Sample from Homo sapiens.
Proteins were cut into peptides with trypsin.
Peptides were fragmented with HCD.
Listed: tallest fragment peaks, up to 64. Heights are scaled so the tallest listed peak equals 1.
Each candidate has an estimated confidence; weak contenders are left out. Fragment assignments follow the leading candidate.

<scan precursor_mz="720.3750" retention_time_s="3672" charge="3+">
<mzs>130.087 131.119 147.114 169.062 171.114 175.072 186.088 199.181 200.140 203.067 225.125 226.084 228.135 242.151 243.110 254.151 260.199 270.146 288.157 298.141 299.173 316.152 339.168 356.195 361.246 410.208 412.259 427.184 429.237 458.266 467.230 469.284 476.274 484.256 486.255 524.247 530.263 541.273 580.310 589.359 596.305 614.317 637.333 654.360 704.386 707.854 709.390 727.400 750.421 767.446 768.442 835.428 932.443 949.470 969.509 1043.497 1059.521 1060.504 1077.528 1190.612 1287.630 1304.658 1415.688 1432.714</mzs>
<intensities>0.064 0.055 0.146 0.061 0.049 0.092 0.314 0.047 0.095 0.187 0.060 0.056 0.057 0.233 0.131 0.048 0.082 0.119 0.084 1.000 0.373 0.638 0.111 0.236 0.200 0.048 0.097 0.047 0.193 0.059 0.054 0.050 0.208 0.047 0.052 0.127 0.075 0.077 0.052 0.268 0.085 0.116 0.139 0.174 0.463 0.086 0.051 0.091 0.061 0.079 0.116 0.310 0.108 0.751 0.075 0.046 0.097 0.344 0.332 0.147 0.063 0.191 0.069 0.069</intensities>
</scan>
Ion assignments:
147.114  y1+
260.199  y2+
361.246  y3+
476.274  y4+
589.359  y5+
704.386  y6+
835.428  y7+
949.470  y8+
1077.528  y9+
1190.612  y10+
1304.658  y11+
1432.714  y12+
203.067  b2+
316.152  b3+
429.237  b4+
486.255  b5+
614.317  b6+
727.400  b7+
969.509  b9+
130.087  y1-NH3+
458.266  y4-H2O+
932.443  y8-NH3+
1059.521  y9-H2O+
1060.504  y9-NH3+
530.263  y9-H2O++
1287.630  y11-NH3+
1415.688  y12-NH3+
707.854  y12-H2O++
298.141  b3-H2O+
596.305  b6-H2O+
709.390  b7-H2O+
175.072  a2+
288.157  a3+
171.114  int(LG)
186.088  int(GQ)
200.140  int(NL-CO)
228.135  int(NL)
242.151  int(QI)
243.110  int(QN)
299.173  int(LGQ)
356.195  int(IQN)
412.259  int(ILGQ)
484.256  int(QIQN)
Peptide call: DSILGQIQNLQNMDLDTIK
Certainty: 99%
Mods: none
Error: +4.3 ppm
From protein: Complexin-4 (CPLX4, Q7Z7G2)
Precursor neutral mass: 2158.103 Da